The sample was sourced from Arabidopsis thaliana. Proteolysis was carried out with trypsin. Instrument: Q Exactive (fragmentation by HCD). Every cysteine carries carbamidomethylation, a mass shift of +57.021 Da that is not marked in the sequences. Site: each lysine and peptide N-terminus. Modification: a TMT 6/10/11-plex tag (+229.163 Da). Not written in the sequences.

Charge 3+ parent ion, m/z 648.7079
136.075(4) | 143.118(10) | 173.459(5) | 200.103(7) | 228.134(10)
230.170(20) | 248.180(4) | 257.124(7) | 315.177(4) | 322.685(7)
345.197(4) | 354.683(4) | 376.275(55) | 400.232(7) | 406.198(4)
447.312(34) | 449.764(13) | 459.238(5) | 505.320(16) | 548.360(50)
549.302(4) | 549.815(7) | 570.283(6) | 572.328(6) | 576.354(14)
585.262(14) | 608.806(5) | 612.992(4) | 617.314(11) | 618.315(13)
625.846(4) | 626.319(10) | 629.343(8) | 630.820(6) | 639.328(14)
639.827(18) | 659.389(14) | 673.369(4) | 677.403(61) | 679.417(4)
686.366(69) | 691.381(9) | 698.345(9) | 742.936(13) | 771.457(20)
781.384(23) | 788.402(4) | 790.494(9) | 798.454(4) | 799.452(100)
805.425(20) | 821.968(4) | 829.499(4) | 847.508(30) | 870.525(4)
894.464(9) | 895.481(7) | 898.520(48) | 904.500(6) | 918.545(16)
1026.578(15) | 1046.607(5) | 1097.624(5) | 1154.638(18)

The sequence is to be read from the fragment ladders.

Since the precursor at m/z 648.7079 has charge 3+, its neutral mass is 1943.102 Da.

y ions: C-terminus first, starting mass water plus a proton (19.018):
y1 376.275: +357.257 = K(+229.16)
y2 447.312: +71.037 = A
y3 548.360: +101.048 = T
y4 677.403: +129.043 = E
y5 790.494: +113.091 = L/I
y6 847.508: +57.014 = G
y7 918.545: +71.037 = A
y8 1046.607: +128.062 = Q
Intact peptide (MH+) less the final y ion: 897.50 = an open gap

b ladder from the N-terminus, baseline proton = 1.007:
b1 345.197: +344.190 = D with the terminal +229.16
b2 459.238: +114.041 = N
b3 572.328: +113.090 = L/I
b4 629.343: +57.015 = G
b5 686.366: +57.023 = G
b6 799.452: +113.086 = L/I
b7 898.520: +99.068 = V
b8 1026.578: +128.058 = Q
b9 1097.624: +71.046 = A
b10 1154.638: +57.014 = G

Peptide: DNLGGLVQAGIETAK | calculated mass: 1943.109 Da. The steps do not tell L from I, so the letters chosen there are not shown by the ladders.

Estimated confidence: 99%
Fragment matches:
- 200.103: internal QA
- 228.134: internal NL
- 230.170: tag ion
- 257.124: internal QAG
- 345.197: b1
- 376.275: y1
- 447.312: y2
- 459.238: b2
- 548.360: y3
- 572.328: b3
- 629.343: b4
- 659.389: y4-H2O
- 677.403: y4
- 686.366: b5
- 771.457: a6
- 790.494: y5
- 799.452: b6
- 829.499: y6-H2O
- 847.508: y6
- 870.525: a7
- 898.520: b7
- 918.545: y7
- 1026.578: b8
- 1046.607: y8
- 1097.624: b9
- 1154.638: b10